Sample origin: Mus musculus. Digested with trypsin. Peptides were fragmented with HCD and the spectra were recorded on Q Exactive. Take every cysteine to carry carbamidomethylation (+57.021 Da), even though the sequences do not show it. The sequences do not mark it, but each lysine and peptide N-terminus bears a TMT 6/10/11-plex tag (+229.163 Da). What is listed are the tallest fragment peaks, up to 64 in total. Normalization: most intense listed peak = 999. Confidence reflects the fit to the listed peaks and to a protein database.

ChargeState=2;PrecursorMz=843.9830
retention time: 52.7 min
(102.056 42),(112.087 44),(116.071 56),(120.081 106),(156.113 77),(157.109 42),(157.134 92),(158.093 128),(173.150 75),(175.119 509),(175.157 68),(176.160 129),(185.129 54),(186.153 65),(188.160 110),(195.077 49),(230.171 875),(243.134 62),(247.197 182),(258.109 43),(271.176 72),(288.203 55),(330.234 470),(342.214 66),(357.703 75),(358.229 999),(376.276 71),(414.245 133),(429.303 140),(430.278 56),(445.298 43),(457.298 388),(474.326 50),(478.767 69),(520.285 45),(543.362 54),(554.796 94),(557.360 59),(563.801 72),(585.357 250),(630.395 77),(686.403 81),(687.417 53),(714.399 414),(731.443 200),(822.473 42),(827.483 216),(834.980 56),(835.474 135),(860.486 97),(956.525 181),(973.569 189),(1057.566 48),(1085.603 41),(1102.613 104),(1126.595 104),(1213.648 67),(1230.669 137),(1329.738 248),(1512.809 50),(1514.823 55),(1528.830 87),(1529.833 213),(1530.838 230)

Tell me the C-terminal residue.
Arginine, i.e. R.

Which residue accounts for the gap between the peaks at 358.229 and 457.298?
The spacing comes out at 99.069. That corresponds to valine (V), residue mass 99.068.

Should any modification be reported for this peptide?
None.

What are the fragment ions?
{"y1 +R": 175.12, "y2 +L": 288.20, "y4 +AA": 430.28, "y5 +L": 543.36, "y6 +S": 630.40, "y7 +T": 731.44, "y8 +E": 860.49, "y9 +L": 973.57, "y10 +E": 1102.61, "y11 +Q": 1230.67, "y12 +V": 1329.74, "b1 +Q": 358.23, "b2 +V": 457.30, "b3 +Q": 585.36, "b4 +E": 714.40, "b5 +L": 827.48, "b6 +E": 956.53, "b7 +T": 1057.57, "y1-H2O": 157.11, "y1-NH3": 158.09, "y2-NH3": 271.18, "y3-NH3": 342.21, "y11-NH3": 1213.65, "b8-H2O": 1126.60, "a1": 330.23, "a2": 429.30, "a3": 557.36, "a4": 686.40, "precursor-H2O(2+)": 834.98, "precursor-NH3(2+)": 835.47, "internal LA-CO": 157.13, "internal LA": 185.13, "internal EL": 243.13, "internal QE": 258.11, "imm(E)": 102.06, "imm(R-NH3)": 112.09, "tag ion": 230.17}

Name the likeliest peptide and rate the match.
QVQELETSLAALR (0.99)

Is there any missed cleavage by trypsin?
No missed sites.

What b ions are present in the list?
b1, b2, b3, b4, b5, b6 and b7.

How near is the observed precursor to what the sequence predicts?
Calculation gives m/z 843.9830, hence an error of 0.0 ppm.

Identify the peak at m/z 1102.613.
The peak at m/z 1102.613 comes from y10, that is, the last 10 residues (ELETSLAALR), charge 1+.